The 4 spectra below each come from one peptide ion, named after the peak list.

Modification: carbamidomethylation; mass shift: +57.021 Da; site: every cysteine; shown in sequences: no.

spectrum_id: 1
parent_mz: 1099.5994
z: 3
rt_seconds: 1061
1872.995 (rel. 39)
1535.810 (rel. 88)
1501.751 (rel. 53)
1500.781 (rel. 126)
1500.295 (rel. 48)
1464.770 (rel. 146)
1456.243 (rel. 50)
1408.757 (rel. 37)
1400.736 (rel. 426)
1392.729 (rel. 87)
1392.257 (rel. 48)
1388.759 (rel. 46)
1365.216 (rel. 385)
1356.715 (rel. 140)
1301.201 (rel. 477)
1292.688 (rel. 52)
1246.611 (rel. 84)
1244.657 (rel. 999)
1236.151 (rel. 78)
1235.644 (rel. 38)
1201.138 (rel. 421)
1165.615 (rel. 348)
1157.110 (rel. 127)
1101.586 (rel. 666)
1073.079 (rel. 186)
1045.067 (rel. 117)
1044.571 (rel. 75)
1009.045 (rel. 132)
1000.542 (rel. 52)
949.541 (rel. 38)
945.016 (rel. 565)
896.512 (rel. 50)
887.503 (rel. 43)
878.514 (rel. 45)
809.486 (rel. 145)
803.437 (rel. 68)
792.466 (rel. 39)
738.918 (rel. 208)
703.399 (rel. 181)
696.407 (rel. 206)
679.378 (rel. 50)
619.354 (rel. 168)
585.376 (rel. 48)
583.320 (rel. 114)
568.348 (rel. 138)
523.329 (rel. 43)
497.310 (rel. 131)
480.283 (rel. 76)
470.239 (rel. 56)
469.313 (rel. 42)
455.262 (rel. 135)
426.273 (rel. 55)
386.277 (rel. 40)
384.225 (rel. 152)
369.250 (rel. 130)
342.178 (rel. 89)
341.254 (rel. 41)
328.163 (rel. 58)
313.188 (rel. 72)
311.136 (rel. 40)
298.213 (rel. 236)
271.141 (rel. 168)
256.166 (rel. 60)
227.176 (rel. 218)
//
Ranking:
* ILAAQAQLSAQGGAQPSVEAPAPPRPTATQLTR, probability 0.99
PTMs: none
Share of listed intensity explained: 90%
Backbone bonds with an ion: 19 of 32
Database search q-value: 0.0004
Peaks accounted for:
887.503  y8
619.354  y11(2+) +PPR
703.399  y13(2+) +PA
738.918  y14(2+) +A
803.437  y15(2+) +E
945.016  y18(2+) +PSV
1009.045  y19(2+) +Q
1044.571  y20(2+) +A
1073.079  y21(2+) +G
1101.586  y22(2+) +G
1165.615  y23(2+) +Q
1201.138  y24(2+) +A
1244.657  y25(2+) +S
1301.201  y26(2+) +L
1365.216  y27(2+) +Q
1400.736  y28(2+) +A
1464.770  y29(2+) +Q
1500.295  y30(2+) +A
1535.810  y31(2+) +A
227.176  b2 +IL
298.213  b3 +A
369.250  b4 +A
497.310  b5 +Q
568.348  b6 +A
696.407  b7 +Q
809.486  b8 +L
896.512  b9 +S
1408.757  b15
1388.759  y13-NH3
1000.542  y19-NH3(2+)
1157.110  y23-NH3(2+)
1235.644  y25-H2O(2+)
1236.151  y25-NH3(2+)
1292.688  y26-NH3(2+)
1356.715  y27-NH3(2+)
1456.243  y29-NH3(2+)
480.283  b5-NH3
679.378  b7-NH3
792.466  b8-NH3
878.514  b9-H2O
949.541  b10-H2O
341.254  a4
469.313  a5
256.166  internal LAA
271.141  internal AAQ
313.188  internal AQL
328.163  internal QAQ
342.178  internal AAQA
384.225  internal LAAQ
1045.067  y20(2+)+i

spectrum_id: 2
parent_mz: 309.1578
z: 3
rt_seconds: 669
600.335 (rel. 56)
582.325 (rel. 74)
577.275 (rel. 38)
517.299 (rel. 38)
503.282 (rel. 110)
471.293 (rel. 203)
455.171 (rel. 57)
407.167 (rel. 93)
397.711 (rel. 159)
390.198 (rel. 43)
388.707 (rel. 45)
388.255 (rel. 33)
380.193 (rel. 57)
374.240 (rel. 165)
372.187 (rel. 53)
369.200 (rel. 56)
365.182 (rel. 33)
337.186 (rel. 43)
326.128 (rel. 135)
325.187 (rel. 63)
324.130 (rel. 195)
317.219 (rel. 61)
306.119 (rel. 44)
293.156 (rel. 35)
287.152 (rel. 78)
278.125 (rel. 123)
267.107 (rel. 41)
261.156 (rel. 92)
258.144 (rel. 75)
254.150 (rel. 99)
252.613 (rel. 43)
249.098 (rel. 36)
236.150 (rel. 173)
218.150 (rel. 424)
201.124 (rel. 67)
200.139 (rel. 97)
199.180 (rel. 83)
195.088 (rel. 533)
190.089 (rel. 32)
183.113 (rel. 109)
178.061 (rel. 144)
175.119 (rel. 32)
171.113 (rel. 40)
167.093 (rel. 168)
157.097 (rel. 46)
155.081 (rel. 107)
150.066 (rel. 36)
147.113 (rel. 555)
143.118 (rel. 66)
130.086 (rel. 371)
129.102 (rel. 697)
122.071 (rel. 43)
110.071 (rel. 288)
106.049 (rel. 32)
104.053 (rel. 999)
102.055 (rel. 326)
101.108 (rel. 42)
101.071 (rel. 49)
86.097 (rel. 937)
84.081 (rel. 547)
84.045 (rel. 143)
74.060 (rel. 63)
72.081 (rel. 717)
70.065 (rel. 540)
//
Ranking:
* MGHEPGVAK, probability 0.99
PTMs: none
Share of listed intensity explained: 77%
Backbone bonds with an ion: 8 of 8
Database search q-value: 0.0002
Peaks accounted for:
147.113  y1 +K
74.060  y1(2+)
218.150  y2 +A
317.219  y3 +V
374.240  y4 +G
471.293  y5 +P
236.150  y5(2+)
600.335  y6 +E
369.200  y7(2+) +H
397.711  y8(2+) +G
326.128  b3 +MGH
455.171  b4 +E
129.102  y1-H2O
130.086  y1-NH3
200.139  y2-H2O
201.124  y2-NH3
582.325  y6-H2O
388.707  y8-H2O(2+)
143.118  internal VA-CO
155.081  internal PG
157.097  internal GV
167.093  internal GH-CO
171.113  internal VA
195.088  internal GH
249.098  internal HE-H2O
254.150  internal PGV
267.107  internal HE
306.119  internal GHE-H2O
324.130  internal GHE
325.187  internal PGVA
70.065  Imm-P
72.081  Imm-V
84.045  Imm-E-H2O
84.081  Imm-K-NH3
101.108  Imm-K
102.055  Imm-E
104.053  Imm-M
110.071  Imm-H

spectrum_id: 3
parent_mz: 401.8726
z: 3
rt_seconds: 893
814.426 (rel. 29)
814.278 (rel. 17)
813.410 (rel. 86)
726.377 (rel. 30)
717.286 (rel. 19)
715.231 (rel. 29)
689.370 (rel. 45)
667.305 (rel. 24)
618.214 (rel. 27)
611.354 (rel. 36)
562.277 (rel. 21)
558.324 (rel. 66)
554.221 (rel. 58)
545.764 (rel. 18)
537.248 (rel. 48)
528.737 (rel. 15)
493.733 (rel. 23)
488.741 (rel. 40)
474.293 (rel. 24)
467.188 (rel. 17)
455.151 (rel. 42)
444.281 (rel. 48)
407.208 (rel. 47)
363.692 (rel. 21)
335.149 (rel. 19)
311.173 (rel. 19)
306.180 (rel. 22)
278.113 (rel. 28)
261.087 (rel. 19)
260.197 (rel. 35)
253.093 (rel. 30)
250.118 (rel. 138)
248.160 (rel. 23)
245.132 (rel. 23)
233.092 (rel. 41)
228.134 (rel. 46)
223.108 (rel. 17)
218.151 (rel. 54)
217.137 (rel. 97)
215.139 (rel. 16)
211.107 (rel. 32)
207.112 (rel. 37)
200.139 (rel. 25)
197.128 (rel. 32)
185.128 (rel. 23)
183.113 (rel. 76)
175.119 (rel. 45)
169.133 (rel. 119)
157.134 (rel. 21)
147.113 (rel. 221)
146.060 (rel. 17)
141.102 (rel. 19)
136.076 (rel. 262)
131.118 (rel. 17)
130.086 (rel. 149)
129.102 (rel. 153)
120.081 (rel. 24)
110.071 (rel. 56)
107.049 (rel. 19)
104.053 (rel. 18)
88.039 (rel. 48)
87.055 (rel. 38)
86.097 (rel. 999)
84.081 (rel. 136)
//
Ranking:
* LNYSDHDVIK, probability 0.99
PTMs: none
Share of listed intensity explained: 70%
Backbone bonds with an ion: 8 of 9
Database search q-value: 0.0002
Peaks accounted for:
147.113  y1 +K
260.197  y2 +I
474.293  y4 +DV
611.354  y5 +H
306.180  y5(2+)
726.377  y6 +D
363.692  y6(2+)
813.410  y7 +S
407.208  y7(2+)
488.741  y8(2+) +Y
545.764  y9(2+) +N
228.134  b2 +LN
129.102  y1-H2O
130.086  y1-NH3
537.248  y9-NH3(2+)
211.107  b2-NH3
200.139  a2
250.118  internal NY-CO
253.093  internal DH
278.113  internal NY
455.151  internal SDHD
467.188  internal DHDV
84.081  Imm-K-NH3
86.097  Imm-L/I
87.055  Imm-N
88.039  Imm-D
110.071  Imm-H
136.076  Imm-Y

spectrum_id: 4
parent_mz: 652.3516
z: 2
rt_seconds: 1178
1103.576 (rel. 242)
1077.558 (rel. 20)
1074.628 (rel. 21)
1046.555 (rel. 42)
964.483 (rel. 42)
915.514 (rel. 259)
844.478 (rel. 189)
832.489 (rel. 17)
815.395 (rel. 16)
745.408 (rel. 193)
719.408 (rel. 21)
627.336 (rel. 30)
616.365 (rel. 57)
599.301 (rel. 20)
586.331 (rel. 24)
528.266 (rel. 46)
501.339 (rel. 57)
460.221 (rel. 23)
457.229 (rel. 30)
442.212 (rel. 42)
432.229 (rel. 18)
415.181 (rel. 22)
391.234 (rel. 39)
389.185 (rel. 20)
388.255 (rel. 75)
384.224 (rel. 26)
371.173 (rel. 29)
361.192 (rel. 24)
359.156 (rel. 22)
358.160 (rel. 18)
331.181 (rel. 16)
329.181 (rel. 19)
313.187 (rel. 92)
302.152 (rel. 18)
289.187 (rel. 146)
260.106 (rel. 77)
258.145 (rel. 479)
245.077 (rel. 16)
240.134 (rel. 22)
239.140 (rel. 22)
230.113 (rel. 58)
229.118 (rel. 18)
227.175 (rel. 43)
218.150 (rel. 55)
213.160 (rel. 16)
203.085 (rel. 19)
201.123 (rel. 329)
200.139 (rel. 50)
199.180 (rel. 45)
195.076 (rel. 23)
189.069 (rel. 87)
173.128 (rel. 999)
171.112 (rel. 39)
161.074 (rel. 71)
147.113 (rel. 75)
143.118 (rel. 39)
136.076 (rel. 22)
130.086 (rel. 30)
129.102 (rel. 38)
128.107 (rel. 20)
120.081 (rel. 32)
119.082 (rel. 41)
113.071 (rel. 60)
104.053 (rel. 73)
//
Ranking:
* SLGMAVEDLVAAK, probability 0.99
PTMs: none
Share of listed intensity explained: 83%
Backbone bonds with an ion: 11 of 12
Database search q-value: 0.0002
Peaks accounted for:
147.113  y1 +K
218.150  y2 +A
289.187  y3 +A
388.255  y4 +V
501.339  y5 +L
616.365  y6 +D
745.408  y7 +E
844.478  y8 +V
915.514  y9 +A
1046.555  y10 +M
1103.576  y11 +G
201.123  b2 +SL
258.145  b3 +G
389.185  b4 +M
460.221  b5 +A
129.102  y1-H2O
130.086  y1-NH3
200.139  y2-H2O
240.134  b3-H2O
371.173  b4-H2O
442.212  b5-H2O
173.128  a2
361.192  a4
432.229  a5
143.118  internal LG-CO
161.074  internal GM-CO
171.112  internal LG
189.069  internal GM
203.085  internal MA
213.160  internal LV
229.118  internal VE
245.077  internal ED
260.106  internal GMA
302.152  internal LGM
358.160  internal EDL
415.181  internal AVED
457.229  internal VEDL
104.053  Imm-M

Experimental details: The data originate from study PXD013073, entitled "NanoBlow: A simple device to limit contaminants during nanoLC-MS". The origin of the sample is Mus musculus. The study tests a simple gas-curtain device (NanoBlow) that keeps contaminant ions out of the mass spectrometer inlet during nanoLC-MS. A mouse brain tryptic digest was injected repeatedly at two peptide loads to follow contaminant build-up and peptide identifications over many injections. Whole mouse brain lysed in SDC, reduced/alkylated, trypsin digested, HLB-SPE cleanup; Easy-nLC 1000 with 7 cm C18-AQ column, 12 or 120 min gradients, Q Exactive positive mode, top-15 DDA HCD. The peptides come from proteins digested with trypsin. Tandem mass spectra were obtained on Q Exactive by means of HCD fragmentation.